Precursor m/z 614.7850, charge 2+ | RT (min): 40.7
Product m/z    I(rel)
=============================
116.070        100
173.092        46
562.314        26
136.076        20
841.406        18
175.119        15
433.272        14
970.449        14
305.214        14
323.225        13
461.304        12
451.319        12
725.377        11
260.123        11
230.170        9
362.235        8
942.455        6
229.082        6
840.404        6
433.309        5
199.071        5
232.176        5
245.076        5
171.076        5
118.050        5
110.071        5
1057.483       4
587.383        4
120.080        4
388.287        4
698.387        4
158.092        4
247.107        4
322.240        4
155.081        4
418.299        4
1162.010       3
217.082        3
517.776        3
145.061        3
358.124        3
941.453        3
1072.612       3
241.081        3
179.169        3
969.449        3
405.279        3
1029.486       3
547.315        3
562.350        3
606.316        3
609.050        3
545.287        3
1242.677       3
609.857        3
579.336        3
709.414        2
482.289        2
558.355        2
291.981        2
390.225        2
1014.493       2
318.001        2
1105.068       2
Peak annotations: 116.070: y1 +P, 173.092: y2 +G, 260.123: y3 +S, 433.272: b1 +(+304.21)-Q, 562.314: b2 +E, 725.377: b3 +Y, 840.404: b4 +D, 969.449: b5 +E, 155.081: y2-H2O, 545.287: b2-NH3, 405.279: a1, 941.453: a5, 145.061: int SG, 199.071: int ES-H2O, 217.082: int ES, 245.076: int DE, 136.076: imm Y, 305.214: intact tag
Sequence: (+304.21)-QEYDESGP - 0.99
Modified residues: a TMTpro tag on the N-terminus | Chemical formula: C46[13C]7H78N10[15N]2O21 | Error: -2.1 ppm | Backbone bonds with an ion: 7 of 7 | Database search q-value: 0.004 | Order not shown by the fragments: none

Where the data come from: Sample: Homo sapiens. The sample was digested using trypsin. MS2 spectra: HCD, acquired on Orbitrap Exploris 480.